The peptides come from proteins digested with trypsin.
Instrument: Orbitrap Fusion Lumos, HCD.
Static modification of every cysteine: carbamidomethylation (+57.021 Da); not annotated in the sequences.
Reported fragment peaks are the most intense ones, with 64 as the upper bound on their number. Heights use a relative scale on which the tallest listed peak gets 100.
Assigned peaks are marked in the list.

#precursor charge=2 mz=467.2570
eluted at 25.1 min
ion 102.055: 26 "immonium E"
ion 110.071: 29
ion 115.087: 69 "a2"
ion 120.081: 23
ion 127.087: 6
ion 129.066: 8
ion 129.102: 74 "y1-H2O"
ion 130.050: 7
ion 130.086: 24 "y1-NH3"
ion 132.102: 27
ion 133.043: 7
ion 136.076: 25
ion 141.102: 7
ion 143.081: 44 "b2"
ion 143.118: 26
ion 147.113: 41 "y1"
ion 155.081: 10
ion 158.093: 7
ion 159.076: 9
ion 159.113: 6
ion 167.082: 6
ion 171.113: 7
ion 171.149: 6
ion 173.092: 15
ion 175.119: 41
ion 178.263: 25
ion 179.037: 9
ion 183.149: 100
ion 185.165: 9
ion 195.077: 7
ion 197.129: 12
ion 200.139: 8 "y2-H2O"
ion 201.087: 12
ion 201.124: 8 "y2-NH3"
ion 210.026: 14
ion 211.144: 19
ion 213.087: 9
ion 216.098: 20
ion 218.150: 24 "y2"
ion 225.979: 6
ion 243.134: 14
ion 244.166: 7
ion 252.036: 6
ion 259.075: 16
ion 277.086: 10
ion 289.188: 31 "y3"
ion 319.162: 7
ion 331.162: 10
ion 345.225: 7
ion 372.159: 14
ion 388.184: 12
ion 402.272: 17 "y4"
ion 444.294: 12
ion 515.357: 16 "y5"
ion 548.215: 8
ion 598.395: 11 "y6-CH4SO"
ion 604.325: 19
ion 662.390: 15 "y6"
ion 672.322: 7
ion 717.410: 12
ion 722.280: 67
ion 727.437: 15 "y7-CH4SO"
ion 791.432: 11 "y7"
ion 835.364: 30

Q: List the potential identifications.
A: AAEM[+15.9949]LLAAK
How sure: 99%

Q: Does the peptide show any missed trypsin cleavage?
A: Zero.